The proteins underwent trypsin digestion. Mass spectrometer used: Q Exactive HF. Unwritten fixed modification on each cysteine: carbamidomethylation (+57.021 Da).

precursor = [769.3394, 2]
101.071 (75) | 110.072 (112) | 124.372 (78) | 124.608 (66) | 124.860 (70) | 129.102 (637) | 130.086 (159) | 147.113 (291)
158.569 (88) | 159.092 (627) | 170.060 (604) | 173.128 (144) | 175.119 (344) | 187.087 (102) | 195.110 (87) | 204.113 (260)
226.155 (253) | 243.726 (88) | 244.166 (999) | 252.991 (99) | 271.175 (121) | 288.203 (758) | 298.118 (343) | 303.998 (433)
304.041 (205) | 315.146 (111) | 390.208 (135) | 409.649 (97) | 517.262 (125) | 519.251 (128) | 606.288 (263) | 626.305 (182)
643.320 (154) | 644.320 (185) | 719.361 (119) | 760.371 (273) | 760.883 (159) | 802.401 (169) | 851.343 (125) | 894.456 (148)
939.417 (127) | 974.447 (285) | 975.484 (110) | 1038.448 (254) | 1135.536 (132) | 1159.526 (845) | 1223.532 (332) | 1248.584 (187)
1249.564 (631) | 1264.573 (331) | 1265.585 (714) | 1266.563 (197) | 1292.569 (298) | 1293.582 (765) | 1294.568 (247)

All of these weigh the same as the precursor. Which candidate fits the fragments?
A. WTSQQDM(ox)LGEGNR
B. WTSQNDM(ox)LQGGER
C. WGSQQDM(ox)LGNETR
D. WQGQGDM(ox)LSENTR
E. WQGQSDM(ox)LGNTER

D
Matched b and y ions per candidate: 1 for A, 1 for B, 3 for C, 8 for D and 5 for E.

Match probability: 99%
Interpreted peaks: 101.071 Imm-Q; 159.092 Imm-W; 175.119 y(1); 298.118 b(2)-NH3; 315.146 b(2); 390.208 y(3); 519.251 y(4); 606.288 y(5); 719.361 y(6); 802.401 y(7)-CH4SO; 974.447 y(9)-CH4SO; 1038.448 y(9); 1159.526 y(11)-CH4SO; 1223.532 y(11)